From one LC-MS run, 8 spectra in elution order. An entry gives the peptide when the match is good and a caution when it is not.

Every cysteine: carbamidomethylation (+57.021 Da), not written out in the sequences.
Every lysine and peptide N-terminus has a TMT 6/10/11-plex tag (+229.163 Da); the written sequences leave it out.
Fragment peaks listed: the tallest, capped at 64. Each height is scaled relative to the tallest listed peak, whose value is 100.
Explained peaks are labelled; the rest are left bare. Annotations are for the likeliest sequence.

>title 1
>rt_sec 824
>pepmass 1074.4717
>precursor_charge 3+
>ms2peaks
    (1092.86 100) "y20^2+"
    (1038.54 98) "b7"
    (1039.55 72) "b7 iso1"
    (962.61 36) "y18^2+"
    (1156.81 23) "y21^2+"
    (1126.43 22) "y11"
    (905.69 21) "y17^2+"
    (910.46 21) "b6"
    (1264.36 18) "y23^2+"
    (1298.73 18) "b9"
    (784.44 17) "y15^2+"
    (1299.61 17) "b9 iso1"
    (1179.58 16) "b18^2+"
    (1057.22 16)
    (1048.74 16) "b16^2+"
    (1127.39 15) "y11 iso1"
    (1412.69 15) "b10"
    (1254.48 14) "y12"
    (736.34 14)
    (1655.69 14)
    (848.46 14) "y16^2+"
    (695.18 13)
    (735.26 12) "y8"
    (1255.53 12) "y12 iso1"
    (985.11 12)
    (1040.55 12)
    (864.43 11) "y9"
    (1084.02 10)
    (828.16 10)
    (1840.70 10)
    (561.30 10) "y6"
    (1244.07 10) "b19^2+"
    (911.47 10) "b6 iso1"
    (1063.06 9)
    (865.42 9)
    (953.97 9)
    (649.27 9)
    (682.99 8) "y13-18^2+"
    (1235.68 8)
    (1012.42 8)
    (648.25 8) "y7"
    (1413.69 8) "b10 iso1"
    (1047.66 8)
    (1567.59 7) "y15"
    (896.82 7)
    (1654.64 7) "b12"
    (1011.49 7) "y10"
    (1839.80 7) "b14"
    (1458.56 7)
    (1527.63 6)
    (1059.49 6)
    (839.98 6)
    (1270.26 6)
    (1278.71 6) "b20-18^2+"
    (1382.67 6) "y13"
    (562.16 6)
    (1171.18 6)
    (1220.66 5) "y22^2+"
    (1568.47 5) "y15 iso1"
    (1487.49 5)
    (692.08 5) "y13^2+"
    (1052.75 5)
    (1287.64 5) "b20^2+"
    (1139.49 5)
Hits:
1) QSSYSQQPYNNQGQQQN[Deamidated]M[Oxidation]ESSGSQGGR	likely
2) QSSYSQQPYNNQGQQQ[Deamidated]NM[Oxidation]ESSGSQGGR	unlikely
Taxon: Homo sapiens

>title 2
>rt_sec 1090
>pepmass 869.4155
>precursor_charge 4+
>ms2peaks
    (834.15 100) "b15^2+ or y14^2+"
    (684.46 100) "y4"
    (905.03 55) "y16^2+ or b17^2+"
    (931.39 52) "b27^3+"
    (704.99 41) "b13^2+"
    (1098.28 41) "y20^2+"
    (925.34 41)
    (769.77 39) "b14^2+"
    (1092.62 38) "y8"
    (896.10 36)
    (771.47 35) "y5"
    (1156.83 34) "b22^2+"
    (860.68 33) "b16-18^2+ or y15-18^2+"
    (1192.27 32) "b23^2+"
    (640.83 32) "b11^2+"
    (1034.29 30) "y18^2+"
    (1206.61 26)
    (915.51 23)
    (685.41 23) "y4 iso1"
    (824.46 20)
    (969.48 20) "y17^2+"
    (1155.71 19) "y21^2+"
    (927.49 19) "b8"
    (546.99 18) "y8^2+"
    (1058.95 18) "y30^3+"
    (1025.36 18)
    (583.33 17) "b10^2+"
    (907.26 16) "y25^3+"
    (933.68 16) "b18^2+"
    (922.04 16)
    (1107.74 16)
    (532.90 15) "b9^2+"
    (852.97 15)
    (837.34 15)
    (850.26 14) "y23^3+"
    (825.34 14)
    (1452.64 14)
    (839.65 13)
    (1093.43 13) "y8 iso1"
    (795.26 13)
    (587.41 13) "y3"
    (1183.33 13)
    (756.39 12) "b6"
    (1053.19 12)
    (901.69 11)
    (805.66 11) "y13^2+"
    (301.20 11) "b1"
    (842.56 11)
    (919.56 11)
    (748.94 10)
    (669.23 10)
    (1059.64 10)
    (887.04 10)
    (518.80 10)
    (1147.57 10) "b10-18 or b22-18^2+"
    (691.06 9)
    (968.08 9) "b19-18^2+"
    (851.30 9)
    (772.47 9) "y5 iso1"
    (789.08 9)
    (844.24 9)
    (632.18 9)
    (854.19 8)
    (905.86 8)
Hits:
1) APAASEGNHTDGAEEAAGSCAQAPSHSPPNK	confident
Error: +1.6 ppm
Matched intensity: 68%
Bonds covered: 14 of 30
Taxon: Homo sapiens

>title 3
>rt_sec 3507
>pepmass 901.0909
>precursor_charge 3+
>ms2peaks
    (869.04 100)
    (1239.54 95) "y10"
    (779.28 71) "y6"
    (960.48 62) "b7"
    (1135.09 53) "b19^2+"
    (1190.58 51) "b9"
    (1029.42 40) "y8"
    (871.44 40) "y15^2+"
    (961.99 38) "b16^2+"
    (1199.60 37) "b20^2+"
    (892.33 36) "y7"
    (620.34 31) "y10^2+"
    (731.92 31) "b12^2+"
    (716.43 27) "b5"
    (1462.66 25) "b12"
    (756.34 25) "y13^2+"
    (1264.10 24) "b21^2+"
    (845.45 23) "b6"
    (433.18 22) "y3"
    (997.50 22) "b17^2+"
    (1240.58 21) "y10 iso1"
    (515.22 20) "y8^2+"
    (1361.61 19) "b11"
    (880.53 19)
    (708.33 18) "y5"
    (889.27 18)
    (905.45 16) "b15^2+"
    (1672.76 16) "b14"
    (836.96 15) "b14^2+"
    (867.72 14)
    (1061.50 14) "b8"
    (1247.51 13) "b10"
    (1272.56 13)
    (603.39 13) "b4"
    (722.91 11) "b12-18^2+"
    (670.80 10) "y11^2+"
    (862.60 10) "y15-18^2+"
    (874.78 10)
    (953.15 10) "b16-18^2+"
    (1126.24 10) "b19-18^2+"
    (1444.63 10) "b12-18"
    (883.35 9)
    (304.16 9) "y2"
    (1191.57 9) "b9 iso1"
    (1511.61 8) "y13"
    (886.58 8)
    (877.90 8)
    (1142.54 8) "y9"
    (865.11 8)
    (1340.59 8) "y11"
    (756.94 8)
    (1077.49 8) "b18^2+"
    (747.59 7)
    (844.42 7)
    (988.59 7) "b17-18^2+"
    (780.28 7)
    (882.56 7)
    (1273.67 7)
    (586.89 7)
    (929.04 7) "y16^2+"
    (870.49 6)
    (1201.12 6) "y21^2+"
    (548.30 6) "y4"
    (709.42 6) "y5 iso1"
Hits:
1) ASTNIQ[Deamidated]DTEGNTPLHLACDEER	confident
Error: +0.3 ppm
Matched intensity: 80%
Bonds covered: 19 of 21
Taxon: Homo sapiens

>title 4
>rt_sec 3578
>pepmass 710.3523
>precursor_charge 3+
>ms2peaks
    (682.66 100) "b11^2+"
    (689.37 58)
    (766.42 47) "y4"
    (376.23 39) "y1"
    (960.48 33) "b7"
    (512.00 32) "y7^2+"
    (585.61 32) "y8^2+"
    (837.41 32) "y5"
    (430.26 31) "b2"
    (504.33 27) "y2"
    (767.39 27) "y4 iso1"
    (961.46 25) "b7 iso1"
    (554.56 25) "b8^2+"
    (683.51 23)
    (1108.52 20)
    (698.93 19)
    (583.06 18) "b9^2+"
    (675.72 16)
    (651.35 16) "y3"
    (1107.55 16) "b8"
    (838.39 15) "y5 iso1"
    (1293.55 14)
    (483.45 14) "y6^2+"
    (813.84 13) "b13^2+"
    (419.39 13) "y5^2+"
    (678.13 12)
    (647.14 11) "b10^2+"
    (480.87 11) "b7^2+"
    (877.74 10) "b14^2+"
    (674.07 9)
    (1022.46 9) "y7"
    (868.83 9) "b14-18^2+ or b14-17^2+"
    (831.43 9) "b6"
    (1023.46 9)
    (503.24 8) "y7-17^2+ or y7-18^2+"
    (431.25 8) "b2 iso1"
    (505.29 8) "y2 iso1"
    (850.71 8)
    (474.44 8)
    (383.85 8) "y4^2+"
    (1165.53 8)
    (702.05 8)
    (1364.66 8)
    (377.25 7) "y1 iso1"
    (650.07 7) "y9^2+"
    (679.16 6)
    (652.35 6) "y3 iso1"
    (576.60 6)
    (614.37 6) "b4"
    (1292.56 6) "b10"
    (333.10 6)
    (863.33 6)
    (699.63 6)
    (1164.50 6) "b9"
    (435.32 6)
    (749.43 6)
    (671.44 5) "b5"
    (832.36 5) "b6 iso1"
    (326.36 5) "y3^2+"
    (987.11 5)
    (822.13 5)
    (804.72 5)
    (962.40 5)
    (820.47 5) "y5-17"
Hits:
1) SLPSGCEFGQADM[Oxidation]QK	confident
Error: +0.8 ppm
Matched intensity: 72%
Bonds covered: 12 of 14
Taxon: Homo sapiens

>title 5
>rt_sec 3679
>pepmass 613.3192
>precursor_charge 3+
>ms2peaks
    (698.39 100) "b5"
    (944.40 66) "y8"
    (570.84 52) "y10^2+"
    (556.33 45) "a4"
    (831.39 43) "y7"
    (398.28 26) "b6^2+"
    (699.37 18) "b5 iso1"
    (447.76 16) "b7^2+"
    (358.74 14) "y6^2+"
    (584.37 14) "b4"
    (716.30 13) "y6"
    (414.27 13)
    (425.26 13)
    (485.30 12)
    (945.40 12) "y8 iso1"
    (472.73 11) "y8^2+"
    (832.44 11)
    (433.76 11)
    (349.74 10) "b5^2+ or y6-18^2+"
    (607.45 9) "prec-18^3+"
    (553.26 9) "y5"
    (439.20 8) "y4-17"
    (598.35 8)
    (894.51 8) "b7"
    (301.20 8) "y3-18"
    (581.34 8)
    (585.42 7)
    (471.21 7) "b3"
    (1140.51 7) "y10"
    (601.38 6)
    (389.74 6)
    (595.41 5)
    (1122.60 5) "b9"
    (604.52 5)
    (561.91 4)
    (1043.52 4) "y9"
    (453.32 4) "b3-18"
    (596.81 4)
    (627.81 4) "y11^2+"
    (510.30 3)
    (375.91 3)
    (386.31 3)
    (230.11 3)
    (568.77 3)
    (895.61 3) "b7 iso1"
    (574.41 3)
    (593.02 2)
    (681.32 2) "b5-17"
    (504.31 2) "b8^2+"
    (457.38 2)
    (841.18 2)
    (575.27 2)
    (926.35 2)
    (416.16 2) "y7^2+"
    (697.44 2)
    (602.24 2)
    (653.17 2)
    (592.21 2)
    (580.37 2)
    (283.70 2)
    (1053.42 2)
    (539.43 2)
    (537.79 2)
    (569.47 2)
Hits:
1) GPSLNPVLDYD[Dehydrated]HGSR	likely
2) GPSLNPVLDYDHGS[Dehydrated]R	unlikely
Taxon: Homo sapiens

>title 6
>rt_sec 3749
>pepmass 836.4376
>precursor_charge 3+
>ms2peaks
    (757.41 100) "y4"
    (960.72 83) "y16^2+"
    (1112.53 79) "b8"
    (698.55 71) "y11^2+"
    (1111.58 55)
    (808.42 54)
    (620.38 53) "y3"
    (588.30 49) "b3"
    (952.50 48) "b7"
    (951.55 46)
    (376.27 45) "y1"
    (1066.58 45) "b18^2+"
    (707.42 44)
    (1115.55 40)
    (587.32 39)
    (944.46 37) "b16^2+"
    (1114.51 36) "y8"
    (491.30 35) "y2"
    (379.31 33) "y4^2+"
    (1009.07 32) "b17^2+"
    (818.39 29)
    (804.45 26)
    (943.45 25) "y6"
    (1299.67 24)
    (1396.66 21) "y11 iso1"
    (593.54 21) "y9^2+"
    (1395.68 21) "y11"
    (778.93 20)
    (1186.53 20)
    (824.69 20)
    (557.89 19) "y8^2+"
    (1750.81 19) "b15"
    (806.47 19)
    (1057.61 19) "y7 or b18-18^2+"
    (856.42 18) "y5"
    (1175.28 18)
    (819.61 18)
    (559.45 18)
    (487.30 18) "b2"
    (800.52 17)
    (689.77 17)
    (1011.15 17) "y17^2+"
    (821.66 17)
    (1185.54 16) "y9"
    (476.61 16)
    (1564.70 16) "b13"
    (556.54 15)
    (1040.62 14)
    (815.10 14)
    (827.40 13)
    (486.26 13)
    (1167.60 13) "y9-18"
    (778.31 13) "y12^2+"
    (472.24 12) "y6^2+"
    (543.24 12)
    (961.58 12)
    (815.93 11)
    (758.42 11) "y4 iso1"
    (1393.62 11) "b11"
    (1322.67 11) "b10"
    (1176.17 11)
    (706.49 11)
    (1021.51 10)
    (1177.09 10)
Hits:
1) QQ[Deamidated]TPPGLCPLAGNSVHEDK	possible
2) Q[Deamidated]QTPPGLCPLAGNSVHEDK	unlikely
Taxon: Homo sapiens

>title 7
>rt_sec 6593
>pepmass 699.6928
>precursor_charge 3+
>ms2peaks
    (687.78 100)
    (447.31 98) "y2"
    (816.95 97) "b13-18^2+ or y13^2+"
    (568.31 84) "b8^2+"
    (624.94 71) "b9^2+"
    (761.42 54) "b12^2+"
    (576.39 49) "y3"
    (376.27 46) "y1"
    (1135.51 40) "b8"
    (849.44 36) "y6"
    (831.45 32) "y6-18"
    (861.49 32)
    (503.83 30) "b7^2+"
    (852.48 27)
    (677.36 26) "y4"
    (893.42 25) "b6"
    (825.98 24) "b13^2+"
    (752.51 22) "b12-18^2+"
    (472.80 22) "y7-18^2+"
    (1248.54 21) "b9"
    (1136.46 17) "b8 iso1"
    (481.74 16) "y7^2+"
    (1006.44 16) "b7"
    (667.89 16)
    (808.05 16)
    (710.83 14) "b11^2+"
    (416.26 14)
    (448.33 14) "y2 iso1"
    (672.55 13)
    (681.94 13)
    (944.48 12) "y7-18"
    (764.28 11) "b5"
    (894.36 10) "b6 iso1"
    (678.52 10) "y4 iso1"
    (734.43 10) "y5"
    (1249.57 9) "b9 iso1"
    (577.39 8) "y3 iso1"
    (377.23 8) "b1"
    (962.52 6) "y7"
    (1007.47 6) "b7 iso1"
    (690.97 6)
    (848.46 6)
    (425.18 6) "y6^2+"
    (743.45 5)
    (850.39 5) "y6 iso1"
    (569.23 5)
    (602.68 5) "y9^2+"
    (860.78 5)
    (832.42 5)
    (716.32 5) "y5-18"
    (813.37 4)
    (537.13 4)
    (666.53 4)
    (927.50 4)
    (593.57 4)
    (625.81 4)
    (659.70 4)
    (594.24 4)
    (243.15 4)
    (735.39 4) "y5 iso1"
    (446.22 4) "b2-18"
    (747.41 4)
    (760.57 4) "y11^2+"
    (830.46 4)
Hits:
1) M[Oxidation]SGGWELELN[Deamidated]GTEAK	confident
Error: +3.1 ppm
Matched intensity: 76%
Bonds covered: 12 of 14
Taxon: Homo sapiens

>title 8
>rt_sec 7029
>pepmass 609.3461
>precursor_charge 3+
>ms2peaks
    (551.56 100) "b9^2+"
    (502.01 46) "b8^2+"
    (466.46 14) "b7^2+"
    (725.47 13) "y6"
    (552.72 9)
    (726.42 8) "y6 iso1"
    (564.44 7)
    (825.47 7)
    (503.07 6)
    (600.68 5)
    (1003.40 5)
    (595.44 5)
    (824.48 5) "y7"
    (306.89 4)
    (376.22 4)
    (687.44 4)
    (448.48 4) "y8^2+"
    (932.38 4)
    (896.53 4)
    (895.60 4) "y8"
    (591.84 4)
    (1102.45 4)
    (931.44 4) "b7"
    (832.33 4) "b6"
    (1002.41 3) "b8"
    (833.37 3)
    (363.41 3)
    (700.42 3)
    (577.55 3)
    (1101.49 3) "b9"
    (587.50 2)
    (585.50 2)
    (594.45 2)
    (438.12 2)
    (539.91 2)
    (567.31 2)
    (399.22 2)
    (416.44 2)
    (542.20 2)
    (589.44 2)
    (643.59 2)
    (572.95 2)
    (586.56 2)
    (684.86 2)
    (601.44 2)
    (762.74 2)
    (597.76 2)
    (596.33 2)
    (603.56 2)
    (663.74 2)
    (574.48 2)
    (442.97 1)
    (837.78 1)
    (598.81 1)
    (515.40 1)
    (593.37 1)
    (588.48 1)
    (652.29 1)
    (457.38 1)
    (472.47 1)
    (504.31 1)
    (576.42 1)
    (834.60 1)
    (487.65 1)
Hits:
1) EQ[Deamidated]TADGVAVIPVLQR	likely

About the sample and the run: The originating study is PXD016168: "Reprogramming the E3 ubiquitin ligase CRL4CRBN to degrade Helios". Organism(s): Homo sapiens. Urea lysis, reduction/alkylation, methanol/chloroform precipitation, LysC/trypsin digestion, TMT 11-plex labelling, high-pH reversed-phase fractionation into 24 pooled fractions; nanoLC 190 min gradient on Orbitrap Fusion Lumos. Experimental condition: run type: fraction series; strain: Jurkat; material: cells; health: T-cell acute lymphoblastic leukemia cell line; time: 4 hours; tmt channels: vehicle (DMSO) x3, ALV1 1 µM, ALV2 1 µM; fraction: 6. The digesting enzyme was trypsin. Recorded with CID fragmentation (instrument: Orbitrap Fusion Lumos). MS2 resolution: low (0.5 m/z tolerance).